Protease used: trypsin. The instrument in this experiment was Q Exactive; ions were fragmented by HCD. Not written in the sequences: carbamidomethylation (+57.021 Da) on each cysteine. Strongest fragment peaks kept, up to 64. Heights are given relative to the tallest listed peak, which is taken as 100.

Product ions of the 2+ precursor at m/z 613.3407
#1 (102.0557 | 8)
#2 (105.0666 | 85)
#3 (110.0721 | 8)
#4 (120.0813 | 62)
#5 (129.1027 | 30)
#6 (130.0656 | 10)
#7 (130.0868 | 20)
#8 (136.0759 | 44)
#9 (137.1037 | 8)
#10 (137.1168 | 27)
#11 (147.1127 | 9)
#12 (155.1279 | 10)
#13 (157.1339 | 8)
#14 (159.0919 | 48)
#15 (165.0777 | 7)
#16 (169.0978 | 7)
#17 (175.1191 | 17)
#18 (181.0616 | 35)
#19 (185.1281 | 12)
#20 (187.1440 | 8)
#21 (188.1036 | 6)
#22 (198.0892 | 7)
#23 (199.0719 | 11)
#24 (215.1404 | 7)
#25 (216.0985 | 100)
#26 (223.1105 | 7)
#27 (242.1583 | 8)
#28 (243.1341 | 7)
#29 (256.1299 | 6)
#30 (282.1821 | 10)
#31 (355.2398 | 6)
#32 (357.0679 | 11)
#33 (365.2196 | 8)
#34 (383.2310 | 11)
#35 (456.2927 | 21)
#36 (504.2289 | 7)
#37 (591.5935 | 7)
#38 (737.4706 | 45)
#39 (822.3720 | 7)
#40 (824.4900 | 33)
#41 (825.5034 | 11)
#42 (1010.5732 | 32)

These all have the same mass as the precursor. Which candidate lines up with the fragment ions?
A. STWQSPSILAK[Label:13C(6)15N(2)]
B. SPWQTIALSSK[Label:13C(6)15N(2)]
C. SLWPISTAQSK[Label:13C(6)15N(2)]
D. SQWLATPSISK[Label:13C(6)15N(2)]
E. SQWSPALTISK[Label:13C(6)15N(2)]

E = SQWSPALTISK[Label:13C(6)15N(2)].

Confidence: 99%
Fragment annotation: {"155.1279": "y1", "242.1583": "y2", "355.2398": "y3", "456.2927": "y4", "737.4706": "y7", "824.4900": "y8", "1010.5732": "y9", "216.0985": "b2", "137.1168": "y1-18", "198.0892": "b2-18", "199.0719": "b2-17", "188.1036": "a2", "256.1299": "int. SPA", "282.1821": "int. PAL", "383.2310": "int. PALT", "159.0919": "imm(W)"}